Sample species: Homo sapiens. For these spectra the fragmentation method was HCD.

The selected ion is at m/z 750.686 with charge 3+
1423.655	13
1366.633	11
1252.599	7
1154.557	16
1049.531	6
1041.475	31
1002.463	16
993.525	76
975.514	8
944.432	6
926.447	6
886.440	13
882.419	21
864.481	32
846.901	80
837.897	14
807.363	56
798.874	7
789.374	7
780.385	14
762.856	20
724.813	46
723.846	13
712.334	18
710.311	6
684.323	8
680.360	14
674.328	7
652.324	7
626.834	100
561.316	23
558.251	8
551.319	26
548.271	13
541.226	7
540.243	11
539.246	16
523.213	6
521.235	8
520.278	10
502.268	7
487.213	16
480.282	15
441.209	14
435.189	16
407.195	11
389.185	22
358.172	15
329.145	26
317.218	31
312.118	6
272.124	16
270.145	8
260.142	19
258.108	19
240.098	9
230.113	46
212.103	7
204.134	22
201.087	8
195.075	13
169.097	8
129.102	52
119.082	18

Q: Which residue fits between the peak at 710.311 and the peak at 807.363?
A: Here the gap is 97.052, a match for proline (P) with its residue mass of 97.053.

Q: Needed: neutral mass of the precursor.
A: The calculation (m/z − 1.00728) × 3 returns 2249.036 Da.

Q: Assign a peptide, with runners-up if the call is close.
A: TQQEAPATGPDLPHPGPDGHLD, probability 0.99

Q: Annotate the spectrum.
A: [(846.901, "y17++"), (807.363, "y8"), (230.113, "b2"), (1041.475, "y10"), (329.145, "QEA internal"), (882.419, "y18++"), (762.856, "y15++"), (712.334, "y14++"), (1154.557, "y11"), (539.246, "PATGPD internal"), (1002.463, "b20++"), (487.213, "b4"), (358.172, "b3"), (441.209, "y4"), (837.897, "y17-H2O++"), (1423.655, "y14"), (1366.633, "y13"), (540.243, "b5-H2O"), (558.251, "b5"), (270.145, "PAT internal"), (212.103, "b2-H2O"), (541.226, "b5-NH3"), (789.374, "y16-H2O++"), (710.311, "y7")]

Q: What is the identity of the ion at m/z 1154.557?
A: Ion: y11. m/z: 1154.557. Corresponds to the last 11 residues (LPHPGPDGHLD), charge 1+.

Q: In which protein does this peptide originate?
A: Sorting nexin-20 (SNX20, Q7Z614), residues 23 to 44.

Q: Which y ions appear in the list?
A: y4, y7, y8, y10, y11, y13, y14, y15, y17 and y18.